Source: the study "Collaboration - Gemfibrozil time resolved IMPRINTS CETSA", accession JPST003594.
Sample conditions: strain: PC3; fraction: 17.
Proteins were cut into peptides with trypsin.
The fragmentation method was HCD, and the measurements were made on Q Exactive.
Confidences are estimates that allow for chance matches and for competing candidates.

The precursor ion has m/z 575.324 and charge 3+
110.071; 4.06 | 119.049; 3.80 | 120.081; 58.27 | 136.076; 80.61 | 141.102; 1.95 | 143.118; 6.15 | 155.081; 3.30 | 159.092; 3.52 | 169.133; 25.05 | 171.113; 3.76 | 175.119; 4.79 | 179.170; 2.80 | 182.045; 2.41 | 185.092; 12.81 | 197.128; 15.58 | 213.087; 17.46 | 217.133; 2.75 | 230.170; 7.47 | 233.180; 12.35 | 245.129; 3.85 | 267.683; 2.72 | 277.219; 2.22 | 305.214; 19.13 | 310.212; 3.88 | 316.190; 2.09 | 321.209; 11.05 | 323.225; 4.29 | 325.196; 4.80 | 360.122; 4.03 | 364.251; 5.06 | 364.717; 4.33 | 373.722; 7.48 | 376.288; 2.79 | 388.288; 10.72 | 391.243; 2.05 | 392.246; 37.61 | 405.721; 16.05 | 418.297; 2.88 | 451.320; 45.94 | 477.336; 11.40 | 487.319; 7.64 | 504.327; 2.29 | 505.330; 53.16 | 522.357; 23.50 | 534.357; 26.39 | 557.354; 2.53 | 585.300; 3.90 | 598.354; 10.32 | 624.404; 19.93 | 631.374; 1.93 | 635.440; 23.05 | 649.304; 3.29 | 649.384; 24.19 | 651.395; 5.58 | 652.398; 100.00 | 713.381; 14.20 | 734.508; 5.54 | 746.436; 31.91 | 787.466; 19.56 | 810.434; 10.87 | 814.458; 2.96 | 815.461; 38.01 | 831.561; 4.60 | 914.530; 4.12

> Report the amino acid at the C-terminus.
Lysine, written K.

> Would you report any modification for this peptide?
Yes, as follows: a TMTpro tag on the N-terminus, oxidation on M8 and a TMTpro tag on K9.

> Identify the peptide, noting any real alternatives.
(+304.21)-SIFYVPDM(+15.99)K(+304.21)
Confidence in the match: 0.99

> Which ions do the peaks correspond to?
{"451.320": "y1+", "598.354": "y2+", "713.381": "y3+", "810.434": "y4+", "405.721": "y4++", "392.246": "b1+", "505.330": "b2+", "652.398": "b3+", "815.461": "b4+", "914.530": "b5+", "534.357": "y2-CH4SO+", "649.384": "y3-CH4SO+", "746.436": "y4-CH4SO+", "373.722": "y4-CH4SO++", "487.319": "b2-H2O+", "364.251": "a1+", "477.336": "a2+", "624.404": "a3+", "787.466": "a4+", "169.133": "int(VP-CO)", "185.092": "int(PD-CO)", "197.128": "int(VP)", "213.087": "int(PD)", "360.122": "int(PDM(+15.99))", "120.081": "imm(F)", "136.076": "imm(Y)", "305.214": "intact tag"}

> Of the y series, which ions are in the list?
y1, y2, y3 and y4.

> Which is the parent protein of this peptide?
Heat shock protein 75 kDa, mitochondrial (TRAP1, Q12931), residues 341 to 349.

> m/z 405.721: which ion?
What appears at m/z 405.721 is y4++, namely the last 4 residues (PDMK), charge 2+.